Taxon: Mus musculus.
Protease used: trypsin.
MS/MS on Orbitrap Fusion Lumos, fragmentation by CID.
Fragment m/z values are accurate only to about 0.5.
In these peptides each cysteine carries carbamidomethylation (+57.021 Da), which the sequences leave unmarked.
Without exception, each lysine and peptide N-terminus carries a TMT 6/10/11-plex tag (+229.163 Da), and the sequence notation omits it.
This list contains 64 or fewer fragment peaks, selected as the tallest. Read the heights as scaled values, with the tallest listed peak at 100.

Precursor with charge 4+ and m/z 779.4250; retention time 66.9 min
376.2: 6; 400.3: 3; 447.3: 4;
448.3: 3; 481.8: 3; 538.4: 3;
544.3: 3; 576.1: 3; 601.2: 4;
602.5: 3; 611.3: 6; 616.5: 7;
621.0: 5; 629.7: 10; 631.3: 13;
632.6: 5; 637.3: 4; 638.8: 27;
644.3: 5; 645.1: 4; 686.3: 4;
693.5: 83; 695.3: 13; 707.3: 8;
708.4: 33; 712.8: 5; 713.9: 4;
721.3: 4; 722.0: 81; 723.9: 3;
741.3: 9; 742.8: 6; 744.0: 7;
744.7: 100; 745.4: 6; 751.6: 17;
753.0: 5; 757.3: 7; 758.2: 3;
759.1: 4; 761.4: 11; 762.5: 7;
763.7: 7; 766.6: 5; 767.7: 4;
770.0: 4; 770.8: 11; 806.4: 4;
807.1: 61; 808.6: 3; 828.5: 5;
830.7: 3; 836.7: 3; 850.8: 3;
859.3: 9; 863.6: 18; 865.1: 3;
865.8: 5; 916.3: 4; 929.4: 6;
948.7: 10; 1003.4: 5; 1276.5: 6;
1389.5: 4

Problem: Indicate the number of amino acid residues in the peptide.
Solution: Its length is 28 residues.

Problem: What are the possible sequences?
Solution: AVGSSPMGSSEGLLGLGPGPNGHSHLLK
Confidence: 99%

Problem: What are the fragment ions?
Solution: y1 at 376.2; b2 at 400.3; b4 at 544.3; y3 at 602.5; b5 at 631.3; b12++ at 638.8; y11++ at 693.5; b13++ at 695.3; y12++ at 722.0; b14++ at 751.6; y14++ at 807.1; y5-H2O at 808.6; b7 at 859.3; y15++ at 863.6; b8 at 916.3; y17++ at 948.7; b9 at 1003.4; b12 at 1276.5

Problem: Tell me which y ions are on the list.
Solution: y1, y3, y11, y12, y14, y15 and y17.

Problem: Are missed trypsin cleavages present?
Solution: No missed sites.

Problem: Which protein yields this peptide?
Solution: Ribonucleoprotein PTB-binding 1 (Raver1, Q9CW46), residues 673 to 700; it is shared, with other genes numbering 1.